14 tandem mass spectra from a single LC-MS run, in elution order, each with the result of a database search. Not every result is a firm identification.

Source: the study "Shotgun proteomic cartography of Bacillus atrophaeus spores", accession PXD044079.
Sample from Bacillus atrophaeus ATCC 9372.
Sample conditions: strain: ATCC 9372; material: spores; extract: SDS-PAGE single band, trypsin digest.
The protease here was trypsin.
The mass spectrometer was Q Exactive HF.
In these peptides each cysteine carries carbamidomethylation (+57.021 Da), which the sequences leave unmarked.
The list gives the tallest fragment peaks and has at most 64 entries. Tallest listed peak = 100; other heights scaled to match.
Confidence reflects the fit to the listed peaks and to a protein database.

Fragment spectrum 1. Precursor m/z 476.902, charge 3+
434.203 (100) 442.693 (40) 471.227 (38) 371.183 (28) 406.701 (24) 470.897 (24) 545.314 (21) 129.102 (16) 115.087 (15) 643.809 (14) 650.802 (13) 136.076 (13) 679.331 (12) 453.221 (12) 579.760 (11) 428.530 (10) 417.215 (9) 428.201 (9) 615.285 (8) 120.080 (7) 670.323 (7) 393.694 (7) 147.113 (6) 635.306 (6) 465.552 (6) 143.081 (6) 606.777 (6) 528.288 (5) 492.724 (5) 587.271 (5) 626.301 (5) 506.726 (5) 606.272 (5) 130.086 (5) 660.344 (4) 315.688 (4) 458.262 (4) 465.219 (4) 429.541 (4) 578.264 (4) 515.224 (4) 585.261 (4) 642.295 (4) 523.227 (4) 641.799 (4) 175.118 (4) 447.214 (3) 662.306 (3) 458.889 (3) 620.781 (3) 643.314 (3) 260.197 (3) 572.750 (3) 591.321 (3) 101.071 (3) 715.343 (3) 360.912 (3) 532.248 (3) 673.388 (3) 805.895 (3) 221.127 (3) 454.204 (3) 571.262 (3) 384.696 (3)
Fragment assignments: 147.113 = y1 +K; 545.314 = y4 +QNR; 587.271 = y9(2+); 643.809 = y10(2+) +I; 429.541 = y10(3+); 679.331 = y11(2+) +A; 453.221 = y11(3+); 143.081 = b2 +AA; 641.799 = b11(2+); 129.102 = y1-H2O; 130.086 = y1-NH3; 528.288 = y4-NH3; 578.264 = y9-H2O(2+); 635.306 = y10-NH3(2+); 670.323 = y11-H2O(2+); 115.087 = a2; 470.897 = precursor-H2O(3+); 471.227 = precursor-NH3(3+); 101.071 = Q immonium; 136.076 = Y immonium; 642.295 = b11(2+) M+1
Sequence: AAIQYAIDQNRK plus a calcium ion in place of two protons (+37.947 Da), site not determined
Reliability: low

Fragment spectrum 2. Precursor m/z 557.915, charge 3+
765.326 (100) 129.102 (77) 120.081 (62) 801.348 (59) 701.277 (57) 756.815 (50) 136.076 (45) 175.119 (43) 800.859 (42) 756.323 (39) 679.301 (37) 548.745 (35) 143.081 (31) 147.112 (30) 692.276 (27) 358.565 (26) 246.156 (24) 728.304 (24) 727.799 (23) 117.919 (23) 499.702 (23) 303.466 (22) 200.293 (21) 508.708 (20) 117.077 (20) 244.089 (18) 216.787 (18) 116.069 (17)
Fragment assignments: 147.112 = y1 +K; 508.708 = y8(2+); 679.301 = y11(2+) +LLD; 765.326 = y13(2+) +GD; 143.081 = b2 +AA; 129.102 = y1-H2O; 499.702 = y8-H2O(2+); 728.304 = y12-NH3(2+); 756.323 = y13-H2O(2+); 756.815 = y13-NH3(2+)
Sequence: AAGDLLDEEHHGLEK, carrying a calcium ion in place of two protons (+37.947 Da) at an undetermined site
Reliability: low

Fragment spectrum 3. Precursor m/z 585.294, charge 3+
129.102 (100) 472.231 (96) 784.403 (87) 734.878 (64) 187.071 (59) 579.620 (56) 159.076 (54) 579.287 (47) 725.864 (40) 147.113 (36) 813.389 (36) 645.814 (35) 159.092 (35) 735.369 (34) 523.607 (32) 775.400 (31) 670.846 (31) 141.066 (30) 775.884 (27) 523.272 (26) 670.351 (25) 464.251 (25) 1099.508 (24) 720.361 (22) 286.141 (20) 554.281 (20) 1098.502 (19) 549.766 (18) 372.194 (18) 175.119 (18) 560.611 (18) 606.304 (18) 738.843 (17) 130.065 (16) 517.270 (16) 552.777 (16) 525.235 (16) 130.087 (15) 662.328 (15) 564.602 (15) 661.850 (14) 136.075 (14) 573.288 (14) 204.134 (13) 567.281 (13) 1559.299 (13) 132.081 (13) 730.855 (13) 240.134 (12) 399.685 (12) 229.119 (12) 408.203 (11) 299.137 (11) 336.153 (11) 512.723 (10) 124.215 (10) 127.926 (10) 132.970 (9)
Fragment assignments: 147.113 = y1 +K; 204.134 = y2 +G; 464.251 = y4 +PY; 1098.502 = y9; 549.766 = y9(2+); 606.304 = y10(2+) +L; 670.351 = y11(2+) +K; 734.878 = y12(2+) +E; 784.403 = y13(2+) +V; 523.272 = y13(3+); 187.071 = b2 +GE; 286.141 = b3 +V; 525.235 = b9(2+); 645.814 = b11(2+) +IK; 775.884 = b13(2+) +PY; 129.102 = y1-H2O; 130.087 = y1-NH3; 661.850 = y11-NH3(2+); 725.864 = y12-H2O(2+); 775.400 = y13-H2O(2+); 159.076 = a2; 579.287 = precursor-H2O(3+); 579.620 = precursor-NH3(3+); 229.119 = EV internal; 136.075 = Y immonium; 523.607 = y13(3+) M+1; 1099.508 = y9 M+1
Sequence: GEVEKLPEEIKPYGK with a calcium ion in place of two protons (+37.947 Da); the site is not settled
Reliability: high
Taxon: Bacillus atrophaeus

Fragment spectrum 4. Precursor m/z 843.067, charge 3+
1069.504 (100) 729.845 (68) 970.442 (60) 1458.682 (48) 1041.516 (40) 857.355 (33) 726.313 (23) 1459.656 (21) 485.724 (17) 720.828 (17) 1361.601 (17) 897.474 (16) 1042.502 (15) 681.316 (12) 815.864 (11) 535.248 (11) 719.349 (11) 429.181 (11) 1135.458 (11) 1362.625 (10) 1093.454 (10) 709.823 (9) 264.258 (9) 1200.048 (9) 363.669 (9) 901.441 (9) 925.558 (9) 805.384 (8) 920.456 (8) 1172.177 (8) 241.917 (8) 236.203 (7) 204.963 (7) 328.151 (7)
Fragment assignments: 897.474 = y8; 681.316 = y12(2+); 1458.682 = y13 +P; 729.845 = y13(2+); 901.441 = y16(2+) +MLV; 726.313 = b6; 363.669 = b6(2+); 857.355 = b7 +M; 429.181 = b7(2+); 970.442 = b8 +L; 485.724 = b8(2+); 1069.504 = b9 +V; 535.248 = b9(2+); 815.864 = b14(2+); 720.828 = y13-H2O(2+); 1041.516 = a9
Sequence: DRQNPDMLVPPETDHGTVENLK, carrying a sodium ion in place of a proton (+21.982 Da) at an undetermined site
Reliability: low

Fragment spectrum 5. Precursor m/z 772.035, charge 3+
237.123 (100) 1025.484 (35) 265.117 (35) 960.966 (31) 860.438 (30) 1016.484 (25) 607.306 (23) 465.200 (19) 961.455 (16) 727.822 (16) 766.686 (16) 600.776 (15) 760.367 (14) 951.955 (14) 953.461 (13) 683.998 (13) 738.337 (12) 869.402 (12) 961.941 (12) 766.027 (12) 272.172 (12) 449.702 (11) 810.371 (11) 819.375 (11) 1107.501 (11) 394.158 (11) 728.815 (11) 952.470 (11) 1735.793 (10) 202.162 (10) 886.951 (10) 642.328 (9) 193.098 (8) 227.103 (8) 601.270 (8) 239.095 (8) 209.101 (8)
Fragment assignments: 607.306 = y5; 860.438 = y8 +PGV; 819.375 = y15(2+); 960.966 = y18(2+) +AIV; 1025.484 = y19(2+) +E; 683.998 = y19(3+); 265.117 = b2 +TY; 394.158 = b3 +E; 465.200 = b4 +A; 727.822 = b13(2+); 810.371 = y15-H2O(2+); 951.955 = y18-H2O(2+); 952.470 = y18-NH3(2+); 1016.484 = y19-H2O(2+); 237.123 = a2; 766.027 = precursor-H2O(3+); 227.103 = PE internal
Sequence: TYEAIVKGDNVPEPGVPESFK plus a calcium ion in place of two protons (+37.947 Da), site not determined
Reliability: low

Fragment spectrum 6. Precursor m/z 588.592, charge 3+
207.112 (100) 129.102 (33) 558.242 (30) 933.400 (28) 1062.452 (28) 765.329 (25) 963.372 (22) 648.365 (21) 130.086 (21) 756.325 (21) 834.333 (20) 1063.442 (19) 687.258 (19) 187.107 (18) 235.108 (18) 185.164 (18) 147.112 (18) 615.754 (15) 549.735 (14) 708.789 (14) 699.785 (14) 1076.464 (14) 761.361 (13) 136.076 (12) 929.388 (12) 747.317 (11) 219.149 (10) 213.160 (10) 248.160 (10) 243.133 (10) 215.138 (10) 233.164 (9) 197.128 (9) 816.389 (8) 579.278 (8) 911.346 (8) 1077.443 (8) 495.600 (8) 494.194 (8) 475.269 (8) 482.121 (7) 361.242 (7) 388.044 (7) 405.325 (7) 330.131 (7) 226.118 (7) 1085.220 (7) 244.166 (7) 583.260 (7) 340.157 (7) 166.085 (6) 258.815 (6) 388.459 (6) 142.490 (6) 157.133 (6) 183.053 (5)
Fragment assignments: 147.112 = y1 +K; 648.365 = y6; 558.242 = y9(2+) +HYE(ca); 615.754 = y10(2+) +D; 708.789 = y12(2+) +AD; 765.329 = y13(2+) +I; 235.108 = b2 +SF; 129.102 = y1-H2O; 130.086 = y1-NH3; 549.735 = y9-NH3(2+); 699.785 = y12-H2O(2+); 756.325 = y13-H2O(2+); 207.112 = a2; 136.076 = Y immonium
Sequence: SFIADDHYEPGFSLK + a calcium ion in place of two protons (+37.947 Da) (site open)
Reliability: low

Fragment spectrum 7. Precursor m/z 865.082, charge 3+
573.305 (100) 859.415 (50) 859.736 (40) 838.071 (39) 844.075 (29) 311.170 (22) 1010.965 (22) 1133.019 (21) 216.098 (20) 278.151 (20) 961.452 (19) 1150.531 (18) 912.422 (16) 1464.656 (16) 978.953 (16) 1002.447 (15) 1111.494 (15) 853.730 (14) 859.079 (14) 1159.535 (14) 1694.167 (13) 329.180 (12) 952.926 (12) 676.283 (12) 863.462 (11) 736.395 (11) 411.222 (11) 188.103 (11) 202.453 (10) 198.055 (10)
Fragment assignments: 278.151 = y2 +MK; 573.305 = y5 +PPT; 912.422 = y17(2+); 1133.019 = y21(2+); 216.098 = b2 +QS; 329.180 = b3 +I; 1464.656 = b13; 952.926 = y18-H2O(2+); 311.170 = b3-H2O; 411.222 = b4-NH3; 188.103 = a2; 859.079 = precursor-H2O(3+); 859.415 = precursor-NH3(3+)
Sequence: QSIVENVTQGEQIPAM(ox)AAVPPTMK with a calcium ion in place of two protons (+37.947 Da) (unlocalised)
Reliability: low

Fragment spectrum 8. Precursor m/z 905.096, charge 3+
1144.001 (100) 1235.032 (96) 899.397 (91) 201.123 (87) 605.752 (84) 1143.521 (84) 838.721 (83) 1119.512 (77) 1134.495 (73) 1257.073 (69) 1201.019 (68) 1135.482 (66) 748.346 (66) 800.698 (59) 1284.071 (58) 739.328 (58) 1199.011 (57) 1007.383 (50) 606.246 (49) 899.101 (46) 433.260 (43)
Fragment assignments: 1119.512 = y10; 1143.521 = y20(2+); 1257.073 = y22(2+) +IN; 201.123 = b2 +SI; 1199.011 = b21(2+); 1284.071 = b23(2+) +AV; 1134.495 = y20-H2O(2+); 899.101 = precursor-H2O(3+); 899.397 = precursor-NH3(3+)
Sequence: SIINPFNQEEIATVSEGEREDAVK with a potassium ion in place of a proton (+37.956 Da) (unlocalised)
Reliability: low

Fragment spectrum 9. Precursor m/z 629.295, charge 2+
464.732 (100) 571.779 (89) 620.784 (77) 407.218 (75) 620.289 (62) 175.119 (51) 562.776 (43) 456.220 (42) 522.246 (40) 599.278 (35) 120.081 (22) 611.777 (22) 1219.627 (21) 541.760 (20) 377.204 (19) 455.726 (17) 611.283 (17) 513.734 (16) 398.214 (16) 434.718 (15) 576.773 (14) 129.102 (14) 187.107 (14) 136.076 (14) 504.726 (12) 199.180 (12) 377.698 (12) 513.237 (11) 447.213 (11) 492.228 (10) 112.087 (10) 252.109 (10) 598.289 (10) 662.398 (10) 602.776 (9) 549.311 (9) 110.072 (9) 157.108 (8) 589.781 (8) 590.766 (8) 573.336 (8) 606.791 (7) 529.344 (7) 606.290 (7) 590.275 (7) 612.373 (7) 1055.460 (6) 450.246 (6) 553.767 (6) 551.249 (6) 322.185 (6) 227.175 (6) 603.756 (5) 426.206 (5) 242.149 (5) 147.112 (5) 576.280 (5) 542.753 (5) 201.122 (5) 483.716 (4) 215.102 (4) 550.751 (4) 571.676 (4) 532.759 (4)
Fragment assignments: no assignments
Sequence: not identified

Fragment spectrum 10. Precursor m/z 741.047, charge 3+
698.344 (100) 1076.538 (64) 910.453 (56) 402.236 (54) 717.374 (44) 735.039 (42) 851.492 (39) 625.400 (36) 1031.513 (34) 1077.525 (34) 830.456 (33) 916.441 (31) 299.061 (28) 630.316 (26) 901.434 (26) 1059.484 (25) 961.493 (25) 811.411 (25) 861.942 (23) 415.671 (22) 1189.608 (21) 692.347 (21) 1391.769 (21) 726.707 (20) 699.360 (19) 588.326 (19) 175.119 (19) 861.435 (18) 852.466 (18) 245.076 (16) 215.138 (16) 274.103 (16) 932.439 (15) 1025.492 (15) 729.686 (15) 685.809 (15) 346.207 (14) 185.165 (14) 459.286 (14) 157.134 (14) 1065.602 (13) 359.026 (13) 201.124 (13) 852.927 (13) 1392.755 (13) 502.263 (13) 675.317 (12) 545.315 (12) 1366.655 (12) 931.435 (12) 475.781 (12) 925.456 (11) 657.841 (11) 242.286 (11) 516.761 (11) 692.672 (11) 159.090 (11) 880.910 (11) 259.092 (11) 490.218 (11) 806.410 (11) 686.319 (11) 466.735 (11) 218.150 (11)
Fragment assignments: 218.150 = y2 +AK; 346.207 = y3 +Q; 459.286 = y4 +L; 588.326 = y5 +E; 717.374 = y6 +E; 830.456 = y7 +I; 961.493 = y8 +M; 1076.538 = y9 +D; 1189.608 = y10 +I; 932.439 = b8; 466.735 = b8(2+); 1031.513 = b9 +V; 630.316 = b11(2+) +ID; 201.124 = y2-NH3; 699.360 = y6-H2O; 1059.484 = y9-NH3; 735.039 = precursor-NH3(3+)
Sequence: KKCGTIDEVIDMIEELQAK isolated at M+1
Reliability: very high
Intensity explained: 31%
Taxon: Bacillus atrophaeus

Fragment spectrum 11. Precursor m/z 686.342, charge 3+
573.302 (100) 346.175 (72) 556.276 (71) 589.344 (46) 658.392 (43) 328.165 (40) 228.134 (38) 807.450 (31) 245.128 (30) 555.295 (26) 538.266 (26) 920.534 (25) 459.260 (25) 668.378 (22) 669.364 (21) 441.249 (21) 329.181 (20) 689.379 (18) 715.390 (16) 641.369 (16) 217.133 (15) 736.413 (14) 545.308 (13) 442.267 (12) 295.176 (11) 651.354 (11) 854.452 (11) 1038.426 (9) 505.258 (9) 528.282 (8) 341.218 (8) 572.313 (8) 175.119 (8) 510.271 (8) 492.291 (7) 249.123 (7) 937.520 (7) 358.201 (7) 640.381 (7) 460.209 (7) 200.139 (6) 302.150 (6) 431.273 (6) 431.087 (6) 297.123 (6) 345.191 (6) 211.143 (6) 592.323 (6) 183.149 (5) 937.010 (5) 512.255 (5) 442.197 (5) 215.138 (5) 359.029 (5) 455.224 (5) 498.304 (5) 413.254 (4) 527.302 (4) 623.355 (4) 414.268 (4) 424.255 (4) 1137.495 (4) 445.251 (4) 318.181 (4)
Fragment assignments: 175.119 = y1 +R; 492.291 = y4 +GIF; 589.344 = y5 +P; 295.176 = y5(2+); 736.413 = y6 +F; 807.450 = y7 +A; 920.534 = y8 +L; 1038.426 = b9; 1137.495 = b10 +V; 572.313 = y5-NH3
Sequence: SDFPNQVNNVLAFPGIFR and a sodium ion in place of a proton (+21.982 Da), position not fixed by the fragments
Reliability: low

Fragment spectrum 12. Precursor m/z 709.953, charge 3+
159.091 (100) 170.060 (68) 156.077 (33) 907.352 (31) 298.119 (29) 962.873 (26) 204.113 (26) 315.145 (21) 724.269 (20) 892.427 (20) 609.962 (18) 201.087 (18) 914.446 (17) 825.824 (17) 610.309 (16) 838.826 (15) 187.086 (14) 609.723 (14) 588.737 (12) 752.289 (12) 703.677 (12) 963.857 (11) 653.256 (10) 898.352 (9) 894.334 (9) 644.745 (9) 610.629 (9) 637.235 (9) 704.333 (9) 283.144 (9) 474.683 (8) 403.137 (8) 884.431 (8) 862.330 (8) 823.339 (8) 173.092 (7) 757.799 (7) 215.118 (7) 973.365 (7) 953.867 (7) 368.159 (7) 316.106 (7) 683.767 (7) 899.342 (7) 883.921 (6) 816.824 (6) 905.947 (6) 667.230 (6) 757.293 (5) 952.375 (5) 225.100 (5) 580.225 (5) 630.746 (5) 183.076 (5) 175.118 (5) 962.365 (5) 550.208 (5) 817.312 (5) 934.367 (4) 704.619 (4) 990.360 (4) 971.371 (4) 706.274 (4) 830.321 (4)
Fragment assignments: 156.077 = y1 +H; 316.106 = y2 +C; 403.137 = y3 +S; 550.208 = y4 +F; 637.235 = y5 +S; 724.269 = y6 +S; 823.339 = y7 +V; 952.375 = y8 +E; 667.230 = y11(2+) +D(ca)LD; 752.289 = y13(2+) +GI; 825.824 = y14(2+) +F; 907.352 = y15(2+) +Y; 971.371 = y16(2+) +Q; 315.145 = b2 +WQ; 934.367 = y8-H2O; 816.824 = y14-H2O(2+); 898.352 = y15-H2O(2+); 962.365 = y16-H2O(2+); 962.873 = y16-NH3(2+); 298.119 = b2-NH3; 368.159 = YFG internal; 159.091 = W immonium
Sequence: WQYFGIDLDEVSSFSCH + a calcium ion in place of two protons (+37.947 Da) (site open)
Reliability: high
Taxon: Bacillus atrophaeus

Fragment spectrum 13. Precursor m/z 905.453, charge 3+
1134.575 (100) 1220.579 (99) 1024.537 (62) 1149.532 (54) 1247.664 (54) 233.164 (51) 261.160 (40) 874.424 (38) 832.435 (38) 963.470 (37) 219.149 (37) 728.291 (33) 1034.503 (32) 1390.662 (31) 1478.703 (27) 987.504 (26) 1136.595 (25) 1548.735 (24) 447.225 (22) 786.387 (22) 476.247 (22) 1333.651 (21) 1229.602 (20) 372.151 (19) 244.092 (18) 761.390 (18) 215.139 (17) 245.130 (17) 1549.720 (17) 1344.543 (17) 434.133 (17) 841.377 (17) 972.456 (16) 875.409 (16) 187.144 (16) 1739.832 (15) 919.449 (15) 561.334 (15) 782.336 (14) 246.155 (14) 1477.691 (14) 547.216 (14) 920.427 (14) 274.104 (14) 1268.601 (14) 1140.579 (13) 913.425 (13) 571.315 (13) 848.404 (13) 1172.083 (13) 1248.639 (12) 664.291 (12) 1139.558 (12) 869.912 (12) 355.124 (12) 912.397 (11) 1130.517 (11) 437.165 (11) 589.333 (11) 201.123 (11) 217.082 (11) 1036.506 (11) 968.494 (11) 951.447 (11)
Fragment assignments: 1024.537 = y9; 1139.558 = y10 +D; 1268.601 = y11 +E; 869.912 = y15(2+); 919.449 = y16(2+) +V; 244.092 = b2 +NE; 372.151 = b3 +Q; 245.130 = y4-NH3(2+); 355.124 = b3-NH3
Sequence: NEQPFFLVLDELEDPHNLGSIMR isolated at M+1
Reliability: high
Intensity explained: 12%
Taxon: Bacillus atrophaeus

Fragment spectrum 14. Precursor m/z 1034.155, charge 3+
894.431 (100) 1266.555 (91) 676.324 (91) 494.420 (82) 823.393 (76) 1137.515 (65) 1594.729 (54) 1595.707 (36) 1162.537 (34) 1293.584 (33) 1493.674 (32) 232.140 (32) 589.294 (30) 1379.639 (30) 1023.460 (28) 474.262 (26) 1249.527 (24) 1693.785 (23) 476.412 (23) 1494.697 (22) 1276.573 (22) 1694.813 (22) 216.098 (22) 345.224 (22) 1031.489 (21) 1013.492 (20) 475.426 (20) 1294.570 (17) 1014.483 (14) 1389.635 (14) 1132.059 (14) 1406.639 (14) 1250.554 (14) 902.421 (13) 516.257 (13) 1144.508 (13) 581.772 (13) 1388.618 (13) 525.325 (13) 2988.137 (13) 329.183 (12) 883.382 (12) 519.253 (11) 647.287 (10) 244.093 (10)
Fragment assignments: 232.140 = y2 +GR; 345.224 = y3 +L; 474.262 = y4 +E; 589.294 = y5 +D; 676.324 = y6 +S; 823.393 = y7 +F; 894.431 = y8 +A; 1023.460 = y9 +E; 1137.515 = y10 +N; 1266.555 = y11 +E; 1379.639 = y12 +L; 1493.674 = y13 +N; 1594.729 = y14 +T; 1693.785 = y15 +V; 1031.489 = b10; 1162.537 = b11 +M; 1293.584 = b12 +M; 1249.527 = y11-NH3; 1013.492 = b10-H2O; 1014.483 = b10-NH3; 1389.635 = b13-NH3; 216.098 = SQ internal; 244.093 = EN internal; 329.183 = TNL internal
Sequence: AISDSQNTTLMMIVTNLENEAFSDELGR isolated at M+1
Reliability: moderate